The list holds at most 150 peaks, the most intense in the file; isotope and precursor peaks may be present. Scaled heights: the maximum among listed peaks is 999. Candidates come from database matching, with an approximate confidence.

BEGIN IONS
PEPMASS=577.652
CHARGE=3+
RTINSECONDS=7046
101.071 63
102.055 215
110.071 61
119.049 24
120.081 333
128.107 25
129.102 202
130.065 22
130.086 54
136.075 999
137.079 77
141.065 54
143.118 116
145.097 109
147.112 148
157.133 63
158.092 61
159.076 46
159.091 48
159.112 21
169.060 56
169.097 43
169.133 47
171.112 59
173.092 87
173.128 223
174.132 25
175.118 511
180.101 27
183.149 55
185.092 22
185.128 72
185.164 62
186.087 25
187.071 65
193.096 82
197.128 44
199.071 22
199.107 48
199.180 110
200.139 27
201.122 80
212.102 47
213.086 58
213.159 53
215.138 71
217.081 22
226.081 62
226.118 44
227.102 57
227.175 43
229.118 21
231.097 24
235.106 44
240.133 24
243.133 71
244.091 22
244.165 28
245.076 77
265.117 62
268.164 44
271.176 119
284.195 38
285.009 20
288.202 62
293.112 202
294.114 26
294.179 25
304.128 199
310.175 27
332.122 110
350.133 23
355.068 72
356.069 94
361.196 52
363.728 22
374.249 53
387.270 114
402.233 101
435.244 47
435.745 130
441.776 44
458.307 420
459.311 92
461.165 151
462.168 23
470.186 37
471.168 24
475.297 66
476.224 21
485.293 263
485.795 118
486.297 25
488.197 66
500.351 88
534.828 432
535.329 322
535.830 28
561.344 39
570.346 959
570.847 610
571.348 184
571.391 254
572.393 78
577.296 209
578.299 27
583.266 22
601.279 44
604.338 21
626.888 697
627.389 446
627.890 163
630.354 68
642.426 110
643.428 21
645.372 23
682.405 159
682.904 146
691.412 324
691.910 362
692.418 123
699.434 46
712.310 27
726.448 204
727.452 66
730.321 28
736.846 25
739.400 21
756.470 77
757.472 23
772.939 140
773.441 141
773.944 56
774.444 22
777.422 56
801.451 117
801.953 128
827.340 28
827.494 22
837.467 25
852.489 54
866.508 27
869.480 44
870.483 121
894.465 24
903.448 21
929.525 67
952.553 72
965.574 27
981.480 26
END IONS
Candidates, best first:
1) EGYELAVSRPEVIIR - near certain
Calculated monoisotopic mass: 1729.9363 Da
Intensity explained: 63%
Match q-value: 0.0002
Interpreted peaks:
- 136.075: Y immonium
- 570.346: y10^2
- 626.888: y11^2
- 570.847: y10^2+i
- 175.118: y1
- 627.389: y11^2+i
- 534.828: y9^2
- 691.910: y12^2+i
- 691.412: y12^2
- 535.329: y9^2+i
- 485.293: y8^2
- 102.055: a1
- 726.448: y6
- 293.112: int. YE
- 571.348: y10^2+2i
- 627.890: y11^2+2i
- 682.405: y12-H2O^2
- 461.165: b4-H2O
- 682.904: y12-H2O^2+i
- 773.441: y13^2+i
- 772.939: y13^2
- 801.953: y14^2+i
- 271.176: y2-NH3
- 485.795: y8^2+i
- 801.451: y14^2
- 143.118: int. AV-CO
- 332.122: b3-H2O
- 199.180: int. II-CO
- 500.351: y4
- 201.122: int. EV-CO
- 137.079: Y immonium+i
- 952.553: y8-NH3
- 185.128: int. LA
- 243.133: int. EL
- 215.138: int. EL-CO
- 727.452: y6+i
- 187.071: b2
- 157.133: int. LA-CO
- 288.202: y2
- 265.117: int. YE-CO
- 185.164: int. VI-CO
- 158.092: y1-NH3
- 171.112: int. AV
- 227.102: int. PE
- 773.944: y13^2+2i
- 169.060: b2-H2O
- 213.159: int. VI
- 199.107: int. PE-CO
- 159.076: a2
- 441.776: y7^2
- 227.175: int. II
- 561.344: y10-H2O^2
- 284.195: int. LAV
- 535.830: y9^2+2i
- 294.114: int. YE+i
- 486.297: y8^2+2i
- 350.133: b3
- 462.168: b4-H2O+i
- 363.728: y6^2
- 774.444: y13^2+3i
- 229.118: int. EV

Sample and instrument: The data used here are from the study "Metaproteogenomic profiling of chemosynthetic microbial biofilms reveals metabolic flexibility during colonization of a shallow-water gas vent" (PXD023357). The protease here was trypsin.